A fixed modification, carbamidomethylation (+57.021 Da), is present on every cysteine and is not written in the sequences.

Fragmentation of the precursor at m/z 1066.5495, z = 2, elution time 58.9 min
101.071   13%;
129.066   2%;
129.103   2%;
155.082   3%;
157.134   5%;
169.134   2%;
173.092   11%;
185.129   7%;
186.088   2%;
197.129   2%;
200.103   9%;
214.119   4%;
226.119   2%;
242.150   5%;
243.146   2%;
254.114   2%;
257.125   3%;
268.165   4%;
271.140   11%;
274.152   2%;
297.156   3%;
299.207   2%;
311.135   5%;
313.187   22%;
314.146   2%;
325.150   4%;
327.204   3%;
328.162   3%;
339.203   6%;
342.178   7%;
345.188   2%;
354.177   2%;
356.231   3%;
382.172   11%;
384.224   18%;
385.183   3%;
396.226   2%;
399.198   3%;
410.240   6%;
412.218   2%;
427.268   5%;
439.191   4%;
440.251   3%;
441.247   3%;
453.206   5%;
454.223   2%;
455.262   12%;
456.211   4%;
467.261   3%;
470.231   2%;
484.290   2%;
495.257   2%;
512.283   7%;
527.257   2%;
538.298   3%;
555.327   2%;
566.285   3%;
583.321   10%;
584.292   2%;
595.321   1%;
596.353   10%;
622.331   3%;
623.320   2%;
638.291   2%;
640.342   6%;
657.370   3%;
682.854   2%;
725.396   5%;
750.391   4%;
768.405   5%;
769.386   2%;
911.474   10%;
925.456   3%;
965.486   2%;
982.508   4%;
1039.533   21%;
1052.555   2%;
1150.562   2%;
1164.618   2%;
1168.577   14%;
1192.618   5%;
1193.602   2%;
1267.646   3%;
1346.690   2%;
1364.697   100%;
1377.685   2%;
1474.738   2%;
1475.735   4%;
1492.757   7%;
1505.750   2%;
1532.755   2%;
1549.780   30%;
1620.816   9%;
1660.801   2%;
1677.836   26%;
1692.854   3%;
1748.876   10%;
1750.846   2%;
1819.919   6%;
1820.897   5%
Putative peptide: ALQAAGAGQPVEGAWERPGLPG
Probability correct: 99%
Molecular formula: C94H146N28O29 | Calculated monoisotopic mass: 2131.0811 Da | Intensity explained: 78% | Backbone bonds with an ion: 17 of 21 | Protein's organism: Homo sapiens | Observed mass: 2131.084 Da
Fragment ions:
- y13, 1364.697
- y15, 1549.780
- y17, 1677.836
- b3, 313.187
- y10, 1039.533
- b4, 384.224
- y11, 1168.577
- immonium Q, 101.071
- b5, 455.262
- internal QAA, 271.140
- y2, 173.092
- b7, 583.321
- y8, 911.474
- y18, 1748.876
- y6, 596.353
- y16, 1620.816
- internal QA, 200.103
- b6, 512.283
- b2, 185.129
- y14, 1492.757
- b8, 640.342
- y19, 1819.919
- b9, 768.405
- a2, 157.134
- a5, 427.268
- internal LQ, 242.150
- y7, 725.396
- y9, 982.508
- y3-H2O, 268.165
- y14-NH3, 1475.735
- b9-H2O, 750.391
- y12, 1267.646
- b17, 1692.854
- y5, 440.251
- internal AGQ, 257.125
- internal QAAG, 328.162
- y2-H2O, 155.082
- a4, 356.231
- b8-H2O, 622.331
- y15-NH3, 1532.755
- internal AG, 129.066
- internal GQ, 186.088
- internal AGQP, 354.177
- b6-NH3, 495.257
- y13-H2O, 1346.690
- b8-NH3, 623.320
- y13 2+, 682.854
- y14-H2O, 1474.738
- a7, 555.327
- y11-H2O, 1150.562
- internal QP, 226.119
- internal PV, 197.129
- y17-NH3, 1660.801
- internal GAGQ, 314.146
- a6, 484.290
- y9-NH3, 965.486
- internal PV-CO, 169.134

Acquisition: Biological source: Homo sapiens. Fragmentation by HCD.